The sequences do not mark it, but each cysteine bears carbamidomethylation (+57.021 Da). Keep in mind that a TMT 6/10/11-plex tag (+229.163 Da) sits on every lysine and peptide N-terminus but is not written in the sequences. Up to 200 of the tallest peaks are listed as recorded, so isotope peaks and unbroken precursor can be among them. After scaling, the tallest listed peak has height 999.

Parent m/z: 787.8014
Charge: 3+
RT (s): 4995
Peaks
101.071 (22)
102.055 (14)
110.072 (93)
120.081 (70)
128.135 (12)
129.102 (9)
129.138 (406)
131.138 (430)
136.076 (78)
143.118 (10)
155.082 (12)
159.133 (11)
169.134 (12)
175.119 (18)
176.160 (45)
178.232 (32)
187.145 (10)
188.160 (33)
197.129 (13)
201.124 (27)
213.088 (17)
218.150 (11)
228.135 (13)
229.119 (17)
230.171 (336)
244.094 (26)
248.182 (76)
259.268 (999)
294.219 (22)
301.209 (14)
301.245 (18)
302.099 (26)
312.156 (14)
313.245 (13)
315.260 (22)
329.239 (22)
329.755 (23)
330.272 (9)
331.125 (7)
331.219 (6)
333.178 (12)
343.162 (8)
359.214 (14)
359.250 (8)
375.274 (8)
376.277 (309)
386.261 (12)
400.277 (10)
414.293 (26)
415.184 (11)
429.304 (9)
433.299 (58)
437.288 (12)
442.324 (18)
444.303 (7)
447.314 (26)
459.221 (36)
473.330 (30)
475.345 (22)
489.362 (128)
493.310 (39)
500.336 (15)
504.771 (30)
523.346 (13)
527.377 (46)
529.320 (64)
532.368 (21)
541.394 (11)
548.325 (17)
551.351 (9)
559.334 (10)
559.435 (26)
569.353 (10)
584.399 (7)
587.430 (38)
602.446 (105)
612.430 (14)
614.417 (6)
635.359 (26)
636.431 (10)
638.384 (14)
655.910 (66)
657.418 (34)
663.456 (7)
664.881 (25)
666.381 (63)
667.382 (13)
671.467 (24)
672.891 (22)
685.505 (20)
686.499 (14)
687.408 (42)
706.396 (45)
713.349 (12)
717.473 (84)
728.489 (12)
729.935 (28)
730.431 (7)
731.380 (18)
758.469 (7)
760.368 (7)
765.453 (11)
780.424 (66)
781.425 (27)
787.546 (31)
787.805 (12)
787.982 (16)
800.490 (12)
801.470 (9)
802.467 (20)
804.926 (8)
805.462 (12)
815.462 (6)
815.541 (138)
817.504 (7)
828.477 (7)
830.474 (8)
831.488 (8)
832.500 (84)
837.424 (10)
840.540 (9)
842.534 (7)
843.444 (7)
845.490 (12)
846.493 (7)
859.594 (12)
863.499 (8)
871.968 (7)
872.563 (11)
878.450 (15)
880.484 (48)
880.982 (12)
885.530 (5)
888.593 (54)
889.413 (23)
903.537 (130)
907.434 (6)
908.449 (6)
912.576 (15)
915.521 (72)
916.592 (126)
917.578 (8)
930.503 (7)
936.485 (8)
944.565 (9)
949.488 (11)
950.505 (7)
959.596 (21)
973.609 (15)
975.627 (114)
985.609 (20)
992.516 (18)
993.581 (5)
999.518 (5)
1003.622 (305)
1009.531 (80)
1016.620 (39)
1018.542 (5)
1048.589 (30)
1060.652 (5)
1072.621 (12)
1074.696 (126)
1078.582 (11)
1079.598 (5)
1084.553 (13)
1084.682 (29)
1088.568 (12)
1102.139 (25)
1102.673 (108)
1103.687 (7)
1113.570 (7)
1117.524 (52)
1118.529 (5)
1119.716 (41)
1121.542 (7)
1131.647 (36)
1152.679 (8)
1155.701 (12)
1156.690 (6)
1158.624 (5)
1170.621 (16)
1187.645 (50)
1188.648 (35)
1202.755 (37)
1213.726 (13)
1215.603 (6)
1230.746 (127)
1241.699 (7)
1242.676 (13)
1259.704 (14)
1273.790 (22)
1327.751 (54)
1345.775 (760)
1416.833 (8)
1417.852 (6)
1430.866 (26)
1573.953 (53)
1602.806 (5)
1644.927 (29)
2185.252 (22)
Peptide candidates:
- KVETSVQDIADDLIK, 99%
Elemental formula: C96[13C]12H184N21[15N]3O33 | Calculated mass: 2360.3771 Da | Share of listed intensity explained: 51% | Source protein: Transcription-repair-coupling factor (mfd, P37474)
Fragment ions:
Q immonium: 101.071
E immonium: 102.055
reporter: 128.135
reporter: 129.138
reporter: 131.138
int VE-CO: 201.124
int VQ: 228.135
int VE: 229.119
tag ion: 230.171
int QD: 244.094
b1^2: 294.219
int ADD: 302.099
int VQD: 343.162
y1-NH3: 359.250
y1: 376.277
int DIAD: 415.184
y2: 489.362
b5-H2O^2: 493.310
a1: 559.435
b1: 587.430
y3: 602.446
b8-NH3^2: 664.881
b2: 686.499
y4: 717.473
b9^2: 729.935
b9^2 M+1: 730.431
b10^2: 765.453
p^3: 787.805
b3: 815.541
y5: 832.500
b12-NH3^2: 871.968
b12^2: 880.484
b12^2 M+1: 880.982
y6-H2O: 885.530
a4: 888.593
y6: 903.537
b4: 916.592
a5: 975.627
b5-H2O: 985.609
b5: 1003.622
y7: 1016.620
b6-H2O: 1084.682
y8: 1131.647
a7: 1202.755
b7-NH3: 1213.726
b7: 1230.746
y9-H2O: 1241.699
y9-NH3: 1242.676
y9: 1259.704
b8: 1345.775
b11: 1644.927
Likely also present: SLEIEESALTGESIPVVK, charge 3, m/z 787.12; its peaks: y2 475.345, b3 559.334, y4 671.467, b6 930.503, b8 1088.568

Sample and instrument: Taxonomy: Bacillus subtilis PY79. The sample: strain: PY79; material: mature spores; extract: high pH reversed-phase peptide fraction; fraction: 4. Proteolysis: trypsin. Mass spectrometer used: Orbitrap Fusion.